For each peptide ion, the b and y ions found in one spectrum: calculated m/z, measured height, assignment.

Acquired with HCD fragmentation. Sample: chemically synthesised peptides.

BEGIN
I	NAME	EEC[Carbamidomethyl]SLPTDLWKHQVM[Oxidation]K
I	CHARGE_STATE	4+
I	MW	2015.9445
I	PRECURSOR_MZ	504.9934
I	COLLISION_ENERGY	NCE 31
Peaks
147.113   7 "y1"
259.092   8 "b2"
294.148   14 "y2"
329.671   10 "y5 2+"
362.536   1 "y8 3+"
393.217   8 "y3"
393.718   4 "y6 2+"
400.878   1 "y9 3+"
419.123   8 "b3"
466.911   83 "y11 3+"
486.758   14 "y7 2+"
504.606   2 "y12 3+"
506.155   14 "b4"
521.275   7 "y4"
543.300   17 "y8 2+"
575.275   2 "b14 3+"
586.960   6 "y14 3+"
600.813   30 "y9 2+"
619.239   6 "b5"
651.337   43 "y10 2+"
658.334   29 "y5"
699.864   100 "y11 2+"
756.406   7 "y12 2+"
786.429   13 "y6"
799.922   2 "y13 2+"
972.508   6 "y7"
1085.592   2 "y8"
END

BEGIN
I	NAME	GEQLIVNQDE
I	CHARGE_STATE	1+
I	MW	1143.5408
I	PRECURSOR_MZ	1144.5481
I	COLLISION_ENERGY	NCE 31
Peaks
148.060   2 "y1"
187.071   11 "b2"
263.087   2 "y2"
315.130   100 "b3"
391.146   11 "y3"
428.214   97 "b4"
505.189   11 "y4"
541.298   35 "b5"
604.257   6 "y5"
640.366   12 "b6"
717.341   3 "y6"
754.409   1 "b7"
882.468   3 "b8"
END

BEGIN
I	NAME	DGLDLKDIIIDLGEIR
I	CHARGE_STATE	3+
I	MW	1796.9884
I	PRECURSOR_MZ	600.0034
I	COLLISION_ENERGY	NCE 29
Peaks
175.119   5 "y1"
286.140   4 "b3"
288.203   14 "y2"
294.179   4 "y5 2+"
401.167   6 "b4"
408.235   6 "y7 2+"
417.246   7 "y3"
474.267   86 "y4"
492.274   7 "b9 2+"
514.251   7 "b5"
587.351   46 "y5"
606.330   3 "b11 2+"
642.346   7 "b6"
642.880   3 "y11 2+"
699.422   3 "y12 2+"
702.378   100 "y6"
756.935   6 "y13 2+"
757.373   13 "b7"
815.462   61 "y7"
870.457   78 "b8"
928.546   6 "y8"
983.541   64 "b9"
1096.625   3 "b10"
1211.652   16 "b11"
END

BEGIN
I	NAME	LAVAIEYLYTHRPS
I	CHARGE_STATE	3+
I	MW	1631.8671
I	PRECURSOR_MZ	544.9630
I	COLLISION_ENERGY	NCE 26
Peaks
185.128   42 "b2"
203.103   6 "y2"
284.197   11 "b3"
355.234   5 "b4"
359.204   3 "y3"
380.690   2 "y6 2+"
437.233   2 "y7 2+"
496.263   4 "y4"
518.764   7 "y8 2+"
583.285   15 "y9 2+"
597.310   7 "y5"
639.828   34 "y10 2+"
675.346   69 "y11 2+"
715.893   2 "b12 2+"
724.880   100 "y12 2+"
760.399   48 "y13 2+"
873.458   4 "y7"
1036.521   4 "y8"
1165.564   2 "y9"
END

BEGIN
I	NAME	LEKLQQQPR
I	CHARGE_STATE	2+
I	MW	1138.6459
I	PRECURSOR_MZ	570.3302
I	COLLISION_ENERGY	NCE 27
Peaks
243.134   13 "b2"
272.172   20 "y2"
371.229   7 "b3"
400.230   7 "y3"
449.267   100 "y7 2+"
484.313   20 "b4"
513.788   27 "y8 2+"
528.289   20 "y4"
612.372   7 "b5"
656.347   47 "y5"
769.432   53 "y6"
868.489   7 "b7"
897.526   20 "y7"
END

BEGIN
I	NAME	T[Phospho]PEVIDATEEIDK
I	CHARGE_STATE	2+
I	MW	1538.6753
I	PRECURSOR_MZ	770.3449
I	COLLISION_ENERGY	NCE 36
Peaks
147.113   70 "y1"
262.140   69 "y2"
375.224   30 "y3"
504.266   37 "y4"
633.309   24 "y5"
734.357   27 "y6"
805.394   39 "y7"
920.421   100 "y8"
1033.505   86 "y9"
1132.573   78 "y10"
1261.616   33 "y11"
END

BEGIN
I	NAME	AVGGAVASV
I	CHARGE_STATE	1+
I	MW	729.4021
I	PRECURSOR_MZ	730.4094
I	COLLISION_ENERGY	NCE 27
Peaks
171.113   3 "b2"
205.118   7 "y2"
228.134   2 "b3"
276.155   4 "y3"
285.156   21 "b4"
356.193   100 "b5"
375.224   9 "y4"
446.261   2 "y5"
455.261   70 "b6"
503.282   2 "y6"
526.298   44 "b7"
560.304   9 "y7"
613.330   15 "b8"
END

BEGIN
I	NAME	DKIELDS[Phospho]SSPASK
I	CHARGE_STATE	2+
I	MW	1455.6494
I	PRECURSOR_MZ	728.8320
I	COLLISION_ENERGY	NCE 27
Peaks
147.113   28 "y1"
234.145   52 "y2"
244.129   100 "b2"
305.182   8 "y3"
357.213   88 "b3"
402.235   95 "y4"
486.256   58 "b4"
489.267   19 "y5"
576.299   32 "y6"
599.340   41 "b5"
607.271   6 "y11 2+"
671.319   81 "y12 2+"
714.367   33 "b6"
743.297   33 "y7"
858.324   40 "y8"
971.408   76 "y9"
1055.429   20 "b9"
1100.451   76 "y10"
1213.535   87 "y11"
1223.519   15 "b11"
1310.551   8 "b12"
END

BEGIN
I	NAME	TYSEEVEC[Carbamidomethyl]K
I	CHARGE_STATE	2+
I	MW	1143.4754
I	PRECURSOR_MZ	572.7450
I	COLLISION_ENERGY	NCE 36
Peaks
147.113   10 "y1"
265.118   27 "b2"
307.143   97 "y2"
352.150   2 "b3"
436.186   35 "y3"
535.254   29 "y4"
664.297   26 "y5"
793.340   18 "y6"
880.372   100 "y7"
1043.435   5 "y8"
END

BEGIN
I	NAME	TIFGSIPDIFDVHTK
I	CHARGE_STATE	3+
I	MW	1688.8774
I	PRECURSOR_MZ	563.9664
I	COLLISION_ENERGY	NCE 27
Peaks
215.139   43 "b2"
248.160   3 "y2"
362.207   2 "b3"
373.695   3 "y6 2+"
385.219   7 "y3"
430.237   3 "y7 2+"
484.288   6 "y4"
536.277   55 "y9 2+"
592.819   7 "y10 2+"
599.315   9 "y5"
619.345   2 "b6"
636.335   2 "y11 2+"
664.846   7 "y12 2+"
738.380   23 "y13 2+"
746.383   17 "y6"
831.425   1 "b8"
859.467   7 "y7"
974.494   6 "y8"
1071.547   100 "y9"
1184.631   1 "y10"
1271.663   1 "y11"
END

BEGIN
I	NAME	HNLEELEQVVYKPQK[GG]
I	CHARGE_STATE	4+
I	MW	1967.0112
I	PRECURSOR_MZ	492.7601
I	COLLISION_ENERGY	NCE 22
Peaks
252.109   4 "b2"
261.156   17 "y1"
292.836   4 "y6 3+"
307.685   5 "y4 2+"
312.143   7 "b5 2+"
325.859   7 "y7 3+"
365.193   7 "b3"
368.545   12 "y8 3+"
368.685   19 "b6 2+"
389.214   35 "y2"
411.559   8 "y9 3+"
433.206   40 "b7 2+"
438.751   97 "y6 2+"
449.254   4 "y10 3+"
486.267   39 "y3"
488.285   34 "y7 2+"
494.236   21 "b4"
497.235   16 "b8 2+"
535.282   2 "y12 3+"
546.770   15 "b9 2+"
552.314   21 "y8 2+"
614.362   34 "y4"
616.835   8 "y9 2+"
623.278   100 "b5"
736.362   83 "b6"
777.425   58 "y5"
865.405   37 "b7"
876.494   19 "y6"
993.464   29 "b8"
1092.532   3 "b9"
END

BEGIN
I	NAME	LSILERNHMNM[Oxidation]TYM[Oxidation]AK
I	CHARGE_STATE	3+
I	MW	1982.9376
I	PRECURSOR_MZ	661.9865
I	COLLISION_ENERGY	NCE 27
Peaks
147.113   60 "y1"
201.123   40 "b2"
482.272   80 "b8 2+"
547.792   60 "b9 2+"
604.814   40 "b10 2+"
629.296   20 "y5"
678.332   40 "b11 2+"
779.334   60 "y12 2+"
810.387   40 "b13 2+"
835.876   100 "y13 2+"
883.905   20 "b14 2+"
890.375   20 "y7"
892.418   80 "y14 2+"
919.423   20 "b15 2+"
935.934   100 "y15 2+"
963.537   40 "b8"
1021.415   20 "y8"
END